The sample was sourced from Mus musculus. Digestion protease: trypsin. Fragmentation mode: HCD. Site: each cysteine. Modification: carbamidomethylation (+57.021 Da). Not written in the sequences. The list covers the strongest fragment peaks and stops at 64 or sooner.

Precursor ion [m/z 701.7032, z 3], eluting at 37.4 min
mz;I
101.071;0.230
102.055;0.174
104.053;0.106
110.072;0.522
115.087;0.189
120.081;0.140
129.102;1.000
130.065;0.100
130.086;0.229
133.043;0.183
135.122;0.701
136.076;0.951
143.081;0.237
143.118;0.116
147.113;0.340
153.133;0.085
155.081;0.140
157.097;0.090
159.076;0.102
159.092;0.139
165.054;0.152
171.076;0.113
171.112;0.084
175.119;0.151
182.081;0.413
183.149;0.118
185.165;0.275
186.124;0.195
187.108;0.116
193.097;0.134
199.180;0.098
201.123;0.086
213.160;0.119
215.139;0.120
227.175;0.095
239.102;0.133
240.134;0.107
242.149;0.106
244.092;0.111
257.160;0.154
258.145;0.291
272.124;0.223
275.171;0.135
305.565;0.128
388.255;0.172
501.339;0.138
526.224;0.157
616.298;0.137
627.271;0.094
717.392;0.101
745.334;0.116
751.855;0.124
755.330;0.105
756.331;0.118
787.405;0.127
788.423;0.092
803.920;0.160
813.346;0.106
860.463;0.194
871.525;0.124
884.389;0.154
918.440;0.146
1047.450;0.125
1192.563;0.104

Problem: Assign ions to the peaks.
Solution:
y1 147.113
y2 275.171
y3 388.255
y4 501.339
y7 871.525
b2 159.076
b5 526.224
b6 627.271
b7 813.346
b8 884.389
b9 1047.450
b13 2+ 745.334
y1-H2O 129.102
y1-NH3 130.086
y2-H2O 257.160
y2-NH3 258.145
imm(Q) 101.071
imm(E) 102.055
imm(H) 110.072
imm(Y) 136.076
imm(W) 159.092

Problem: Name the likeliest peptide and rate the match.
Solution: ASTHETWAYGKEQILLQK, probability 99%

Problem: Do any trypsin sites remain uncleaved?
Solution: 1 found, after K11.

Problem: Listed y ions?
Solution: y1, y2, y3, y4 and y7.

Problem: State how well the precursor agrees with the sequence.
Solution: The m/z calculates to 701.7005, so the error is +3.9 ppm.